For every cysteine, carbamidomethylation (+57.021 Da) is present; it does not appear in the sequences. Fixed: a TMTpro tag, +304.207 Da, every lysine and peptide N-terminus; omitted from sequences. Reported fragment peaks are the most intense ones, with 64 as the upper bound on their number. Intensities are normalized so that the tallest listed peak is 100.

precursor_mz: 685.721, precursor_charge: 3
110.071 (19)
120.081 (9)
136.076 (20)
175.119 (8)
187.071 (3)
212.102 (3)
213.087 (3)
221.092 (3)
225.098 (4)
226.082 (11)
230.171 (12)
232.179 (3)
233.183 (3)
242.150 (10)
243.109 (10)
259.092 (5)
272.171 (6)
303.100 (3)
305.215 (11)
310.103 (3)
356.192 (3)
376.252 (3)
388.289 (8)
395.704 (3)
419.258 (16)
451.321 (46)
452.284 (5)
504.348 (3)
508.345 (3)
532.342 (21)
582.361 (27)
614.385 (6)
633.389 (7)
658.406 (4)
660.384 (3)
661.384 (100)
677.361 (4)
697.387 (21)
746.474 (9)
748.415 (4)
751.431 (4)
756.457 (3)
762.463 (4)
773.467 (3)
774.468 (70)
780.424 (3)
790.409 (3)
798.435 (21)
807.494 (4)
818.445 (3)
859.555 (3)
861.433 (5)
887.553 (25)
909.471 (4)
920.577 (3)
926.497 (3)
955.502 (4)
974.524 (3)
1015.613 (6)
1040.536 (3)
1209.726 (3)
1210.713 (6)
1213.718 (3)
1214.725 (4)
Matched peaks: 661.384 (b3), 774.468 (b4), 451.321 (y1), 582.361 (y2), 887.553 (b5), 798.435 (y4), 697.387 (y3), 532.342 (b2), 419.258 (b1), 305.215 (whole tag), 243.109 (internal QN), 242.150 (internal LQ), 746.474 (a4), 633.389 (a3), 1015.613 (b6), 909.471 (y5-NH3), 504.348 (a2), 926.497 (y5), 1040.536 (y6), 780.424 (y4-H2O), 356.192 (internal LQN), 859.555 (a5), 756.457 (b4-H2O)
First choice: NLEILQNQTDMK (prob. 99%)
Modified residues: only the fixed ones | Matched intensity: 67% | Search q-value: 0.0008 | Source protein: DNA mismatch repair protein Msh3 (MSH3, P20585) | Species: Homo sapiens | Order not shown by the fragments: none

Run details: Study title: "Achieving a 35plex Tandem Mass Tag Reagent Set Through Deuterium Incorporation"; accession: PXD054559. The sample is from Homo sapiens. The sample: material: cells. The proteins had been digested by trypsin. Acquired with HCD fragmentation.